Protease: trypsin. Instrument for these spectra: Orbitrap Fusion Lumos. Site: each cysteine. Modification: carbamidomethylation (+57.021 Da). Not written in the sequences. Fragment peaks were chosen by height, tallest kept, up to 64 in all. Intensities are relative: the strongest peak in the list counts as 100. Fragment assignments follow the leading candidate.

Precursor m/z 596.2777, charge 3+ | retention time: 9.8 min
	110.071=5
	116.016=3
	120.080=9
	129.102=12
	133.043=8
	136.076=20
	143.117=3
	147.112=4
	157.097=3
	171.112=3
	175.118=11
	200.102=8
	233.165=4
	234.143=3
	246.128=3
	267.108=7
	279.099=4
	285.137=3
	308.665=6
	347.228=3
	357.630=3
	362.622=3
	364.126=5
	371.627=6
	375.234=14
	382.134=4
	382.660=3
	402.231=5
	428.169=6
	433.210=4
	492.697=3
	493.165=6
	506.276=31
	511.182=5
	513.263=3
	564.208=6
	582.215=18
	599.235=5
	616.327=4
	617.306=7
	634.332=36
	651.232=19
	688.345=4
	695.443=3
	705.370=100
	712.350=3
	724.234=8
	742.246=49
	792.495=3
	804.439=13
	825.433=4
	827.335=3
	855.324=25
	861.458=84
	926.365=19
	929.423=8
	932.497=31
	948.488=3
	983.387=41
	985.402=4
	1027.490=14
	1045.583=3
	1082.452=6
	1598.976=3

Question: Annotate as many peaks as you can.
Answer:
110.071  imm. H
129.102  internal GV-CO
133.043  imm. C(cam)
143.117  internal VA-CO
157.097  internal GV
171.112  internal VA
175.118  y1
200.102  internal AQ
267.108  b2
308.665  y5-H2O(2+)
362.622  b6-H2O(2+)
364.126  b3-H2O
371.627  b6(2+)
375.234  y3
382.134  b3
428.169  b7(2+)
493.165  b4-H2O
506.276  y4
511.182  b4
564.208  b5-H2O
582.215  b5
616.327  y5-H2O
617.306  y5-NH3
634.332  y5
688.345  y6-NH3
705.370  y6
724.234  b6-H2O
742.246  b6
804.439  y7
827.335  a7
855.324  b7
861.458  y8
926.365  b8
932.497  y9
983.387  b9
1045.583  y10
1082.452  b10

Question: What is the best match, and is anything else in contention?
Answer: EHDEACLAGVAQMSIR, probability 99%

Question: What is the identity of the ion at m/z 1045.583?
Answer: Ion: y10. m/z: 1045.583. Corresponds to the last 10 residues (LAGVAQMSIR), charge 1+.

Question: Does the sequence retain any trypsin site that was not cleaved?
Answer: None were missed.

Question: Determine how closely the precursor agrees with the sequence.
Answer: Calculation gives m/z 596.2785, hence an error of -1.4 ppm.